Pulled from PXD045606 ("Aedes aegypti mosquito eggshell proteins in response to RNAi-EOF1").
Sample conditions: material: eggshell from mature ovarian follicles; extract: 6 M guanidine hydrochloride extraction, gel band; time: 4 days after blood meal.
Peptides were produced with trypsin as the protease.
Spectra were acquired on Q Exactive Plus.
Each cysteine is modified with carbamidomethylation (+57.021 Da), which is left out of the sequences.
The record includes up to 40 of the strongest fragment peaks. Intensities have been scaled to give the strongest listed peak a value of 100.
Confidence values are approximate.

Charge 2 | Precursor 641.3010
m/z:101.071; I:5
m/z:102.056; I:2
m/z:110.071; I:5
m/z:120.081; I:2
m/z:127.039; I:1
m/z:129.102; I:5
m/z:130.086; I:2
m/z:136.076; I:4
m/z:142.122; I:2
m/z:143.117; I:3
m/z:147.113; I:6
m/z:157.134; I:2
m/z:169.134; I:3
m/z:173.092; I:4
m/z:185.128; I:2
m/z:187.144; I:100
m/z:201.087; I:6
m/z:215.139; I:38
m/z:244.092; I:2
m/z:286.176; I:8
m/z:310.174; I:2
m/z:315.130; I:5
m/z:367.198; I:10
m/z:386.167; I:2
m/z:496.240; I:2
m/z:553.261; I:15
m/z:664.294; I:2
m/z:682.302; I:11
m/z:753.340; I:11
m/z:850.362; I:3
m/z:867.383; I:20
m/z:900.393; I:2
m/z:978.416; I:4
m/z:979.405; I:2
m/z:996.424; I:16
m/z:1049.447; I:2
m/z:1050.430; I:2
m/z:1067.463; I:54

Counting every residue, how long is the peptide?
12 amino acid residues.

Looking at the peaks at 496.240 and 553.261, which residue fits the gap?
Observed difference: 57.021. Matching residue: glycine (G). Residue mass: 57.021.

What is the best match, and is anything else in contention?
TLAENAEGEGYK (prob. 99%)

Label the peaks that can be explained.
ion	m/z
imm. E	102.06
y1-H2O	129.10
y1-NH3	130.09
imm. Y	136.08
y1	147.11
int LA-CO	157.13
int AE-CO	173.09
int LA	185.13
a2	187.14
int AE	201.09
b2	215.14
int EN	244.09
b3	286.18
y2	310.17
int AEN	315.13
y3	367.20
int AENA	386.17
y4	496.24
y5	553.26
y6-H2O	664.29
y6	682.30
y7	753.34
y8-NH3	850.36
y8	867.38
y9-H2O	978.42
y9-NH3	979.41
y9	996.42
y10-H2O	1049.45
y10-NH3	1050.43
y10	1067.46

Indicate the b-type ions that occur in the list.
b2 and b3.

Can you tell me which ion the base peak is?
It is a2 at m/z 187.144: the first 2 residues (TL), charge 1+, minus CO.

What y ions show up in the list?
y1, y2, y3, y4, y5, y6, y7, y8, y9 and y10.